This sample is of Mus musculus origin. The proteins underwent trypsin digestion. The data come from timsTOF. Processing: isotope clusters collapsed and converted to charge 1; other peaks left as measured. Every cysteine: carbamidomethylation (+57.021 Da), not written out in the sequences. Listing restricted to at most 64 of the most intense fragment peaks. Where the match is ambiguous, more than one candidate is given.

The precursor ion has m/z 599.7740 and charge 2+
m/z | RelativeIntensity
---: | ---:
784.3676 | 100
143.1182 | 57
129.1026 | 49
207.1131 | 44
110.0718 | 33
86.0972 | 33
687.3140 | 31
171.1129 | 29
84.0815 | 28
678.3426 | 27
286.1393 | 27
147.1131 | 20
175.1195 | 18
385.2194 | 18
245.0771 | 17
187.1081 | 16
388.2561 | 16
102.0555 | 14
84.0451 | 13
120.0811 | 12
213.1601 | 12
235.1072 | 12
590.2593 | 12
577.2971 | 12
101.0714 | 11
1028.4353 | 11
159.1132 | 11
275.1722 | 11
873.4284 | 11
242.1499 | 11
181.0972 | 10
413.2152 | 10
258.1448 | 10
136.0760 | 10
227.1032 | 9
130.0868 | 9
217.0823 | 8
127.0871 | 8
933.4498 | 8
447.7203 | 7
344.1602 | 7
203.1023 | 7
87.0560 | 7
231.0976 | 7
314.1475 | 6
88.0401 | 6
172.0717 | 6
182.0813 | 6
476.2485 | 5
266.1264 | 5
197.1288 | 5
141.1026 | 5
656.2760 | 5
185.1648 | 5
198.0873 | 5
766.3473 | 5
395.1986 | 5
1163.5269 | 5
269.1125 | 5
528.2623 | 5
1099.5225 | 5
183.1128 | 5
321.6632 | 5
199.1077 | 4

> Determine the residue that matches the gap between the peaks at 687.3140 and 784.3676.
The difference is 97.0536, which corresponds to proline (P), residue mass 97.0528.

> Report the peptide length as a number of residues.
A total of 11 residues.

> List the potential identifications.
AVDEPPPEGCK
How sure: high, 99%
Alternatives: none found

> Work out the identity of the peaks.
784.3676 is y7; 143.1182 is a2; 129.1026 is y1-H2O; 687.3140 is y6; 171.1129 is b2; 84.0815 is immonium K-NH3; 286.1393 is b3; 147.1131 is y1; 102.0555 is immonium E; 84.0451 is immonium E-H2O; 590.2593 is y5; 1028.4353 is y9; 258.1448 is a3; 130.0868 is y1-NH3; 344.1602 is y6++; 88.0401 is immonium D